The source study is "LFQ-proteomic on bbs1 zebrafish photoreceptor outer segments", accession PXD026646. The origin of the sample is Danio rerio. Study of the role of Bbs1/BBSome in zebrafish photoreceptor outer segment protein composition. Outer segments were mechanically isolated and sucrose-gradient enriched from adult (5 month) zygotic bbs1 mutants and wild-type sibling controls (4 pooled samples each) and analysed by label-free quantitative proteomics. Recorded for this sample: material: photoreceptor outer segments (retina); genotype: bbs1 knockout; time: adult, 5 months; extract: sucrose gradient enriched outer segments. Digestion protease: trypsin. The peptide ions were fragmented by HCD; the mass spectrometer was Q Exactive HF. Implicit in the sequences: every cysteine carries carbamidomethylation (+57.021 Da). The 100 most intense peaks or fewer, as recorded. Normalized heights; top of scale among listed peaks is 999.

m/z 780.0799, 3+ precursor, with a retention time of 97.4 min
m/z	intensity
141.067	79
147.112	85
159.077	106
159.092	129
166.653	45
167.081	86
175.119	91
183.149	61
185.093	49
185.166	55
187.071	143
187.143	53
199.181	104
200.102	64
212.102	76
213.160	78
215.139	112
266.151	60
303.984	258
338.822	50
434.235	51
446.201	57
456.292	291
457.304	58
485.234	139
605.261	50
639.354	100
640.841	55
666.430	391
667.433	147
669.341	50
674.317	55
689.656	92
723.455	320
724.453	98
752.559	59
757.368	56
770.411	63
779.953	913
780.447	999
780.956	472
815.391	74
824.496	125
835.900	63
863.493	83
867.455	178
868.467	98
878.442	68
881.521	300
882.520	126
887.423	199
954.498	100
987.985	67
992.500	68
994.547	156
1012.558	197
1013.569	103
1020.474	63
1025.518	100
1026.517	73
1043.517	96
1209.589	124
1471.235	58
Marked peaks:
  175.119 y1
  456.292 y4
  666.430 y6
  723.455 y7
  824.496 y8
  881.521 y9
  1012.558 y10
  215.139 b2
  1043.517 b10
  994.547 y10-H2O
  639.354 y13-H2O++
  669.341 b6-H2O
  1209.589 b12-H2O
  187.143 a2
  141.067 internal-GT-H2O
  159.077 internal-GT
  167.081 internal-PS-H2O
  185.093 internal-PS
  200.102 internal-AQ
  446.201 internal-TSWA
  159.092 imm(W)
  667.433 y6 iso1
  724.453 y7 iso1
  882.520 y9 iso1
  1013.569 y10 iso1
Hits:
1. ITSWAQAGLDPSVMGTGPIPAIR: 90%
PTMs: none
Molecular formula: C104H168N28O31S
Monoisotopic mass: 2337.2151 Da
Error: +1.2 ppm
From protein: Acat2 protein (acat2, Q7ZU18)
Organism: Danio rerio
Precursor neutral mass: 2337.218 Da
Order not shown by the fragments: I1-T2, S3-D10, P11-V13, P18-I19, P20-I22